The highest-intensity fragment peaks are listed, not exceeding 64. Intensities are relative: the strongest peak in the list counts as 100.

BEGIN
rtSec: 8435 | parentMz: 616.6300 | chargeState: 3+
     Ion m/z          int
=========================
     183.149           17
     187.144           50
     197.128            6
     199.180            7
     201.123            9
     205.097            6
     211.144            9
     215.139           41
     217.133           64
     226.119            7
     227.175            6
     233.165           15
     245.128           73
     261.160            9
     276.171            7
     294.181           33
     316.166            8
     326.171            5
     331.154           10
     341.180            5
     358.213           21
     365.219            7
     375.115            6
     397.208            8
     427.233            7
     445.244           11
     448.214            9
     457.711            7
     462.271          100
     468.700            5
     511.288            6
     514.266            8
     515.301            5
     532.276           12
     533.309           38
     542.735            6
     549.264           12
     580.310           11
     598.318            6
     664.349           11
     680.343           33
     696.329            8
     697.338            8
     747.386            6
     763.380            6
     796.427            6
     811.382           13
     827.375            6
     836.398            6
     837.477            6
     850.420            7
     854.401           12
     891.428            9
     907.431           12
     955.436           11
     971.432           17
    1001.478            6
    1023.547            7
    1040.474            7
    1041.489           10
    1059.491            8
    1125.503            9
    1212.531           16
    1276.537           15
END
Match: LTPFISSMGSM[Oxidation]M[Oxidation]APAFK (60%); LTPFISSM[Oxidation]GSMM[Oxidation]APAFK (25%); LTPFISSM[Oxidation]GSM[Oxidation]MAPAFK (10%)
The fragments leave the site open.
Source protein: Heat shock protein, Hsp20 family (CT1970, Q8KB28) | Position in protein: 22-38 | Precursor neutral mass: 1846.868 Da
Annotated peaks (top candidate): a2 (187.144) | b2-H2O (197.128) | b2 (215.139) | y2-H2O (276.171) | y2 (294.181) | internal PAF (316.166) | internal PFI (358.213) | y3 (365.219) | y4-NH3 (445.244) | y8^2 (457.711) | y4 (462.271) | internal PFISS (532.276) | y5 (533.309) | y10-H2O^2 (542.735) | y6 (680.343) | y7-CH4SO (763.380) | y7 (827.375) | y9-CH4SO (907.431) | y9 (971.432) | y11-CH4SO (1125.503) | y12-CH4SO (1212.531) | y12 (1276.537)

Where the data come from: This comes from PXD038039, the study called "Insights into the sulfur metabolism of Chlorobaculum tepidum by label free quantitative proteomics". Organism of origin: Chlorobaculum tepidum TLS. Sample conditions: material: whole cell lysate; time: 40 hours post incubation. Protease for the digest: trypsin. MS2 fragmentation method: HCD.